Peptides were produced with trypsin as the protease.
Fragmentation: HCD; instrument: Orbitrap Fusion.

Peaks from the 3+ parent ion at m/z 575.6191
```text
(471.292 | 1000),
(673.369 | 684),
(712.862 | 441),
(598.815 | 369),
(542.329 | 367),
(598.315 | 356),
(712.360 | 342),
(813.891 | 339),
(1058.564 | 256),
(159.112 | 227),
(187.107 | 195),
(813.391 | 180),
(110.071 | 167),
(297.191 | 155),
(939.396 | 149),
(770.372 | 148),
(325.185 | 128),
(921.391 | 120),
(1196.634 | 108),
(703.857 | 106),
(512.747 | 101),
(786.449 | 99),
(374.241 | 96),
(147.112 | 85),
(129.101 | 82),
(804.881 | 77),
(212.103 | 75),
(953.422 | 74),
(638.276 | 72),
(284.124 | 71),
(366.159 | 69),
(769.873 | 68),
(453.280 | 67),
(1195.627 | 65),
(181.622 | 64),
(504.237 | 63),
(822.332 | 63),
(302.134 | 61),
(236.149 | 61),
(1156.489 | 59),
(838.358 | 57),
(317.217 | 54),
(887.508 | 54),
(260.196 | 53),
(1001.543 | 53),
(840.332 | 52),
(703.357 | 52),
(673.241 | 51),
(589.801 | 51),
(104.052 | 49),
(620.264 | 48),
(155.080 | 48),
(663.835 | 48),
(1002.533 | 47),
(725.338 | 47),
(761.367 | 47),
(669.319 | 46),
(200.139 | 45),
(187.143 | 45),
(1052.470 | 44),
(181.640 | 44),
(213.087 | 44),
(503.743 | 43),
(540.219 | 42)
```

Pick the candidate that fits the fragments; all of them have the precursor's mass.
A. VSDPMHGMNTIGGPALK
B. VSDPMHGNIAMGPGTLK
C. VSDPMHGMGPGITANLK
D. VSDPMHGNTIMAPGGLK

D, VSDPMHGNTIMAPGGLK. Looking at matched b and y ions, we get 13 for A, 14 for B, 13 for C and 24 for D.

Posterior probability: 0.99
Peak identities:
471.292,y5
673.369,y7
712.862,y14++ M+1
598.815,y12++ M+1
542.329,y6
598.315,y12++
712.360,y14++
813.891,y16++ M+1
1058.564,y11
159.112,y3++
187.107,b2
813.391,y16++
110.071,imm(H)
939.396,b9
325.185,internal PGGL
921.391,b9-H2O
786.449,y8
374.241,y4
147.112,y1
129.101,y1-H2O
804.881,y16-NH3++
212.103,internal PGG
284.124,b3-H2O
366.159,internal PMH
769.873,y15++
1195.627,y12
302.134,b3
236.149,y5++
838.358,b8
317.217,y3
887.508,y9
260.196,y2
1001.543,y10
703.357,y14-H2O++
589.801,y12-NH3++
104.052,imm(M)
155.080,internal PG
663.835,y13++
761.367,y15-NH3++
1052.470,b10
213.087,internal DP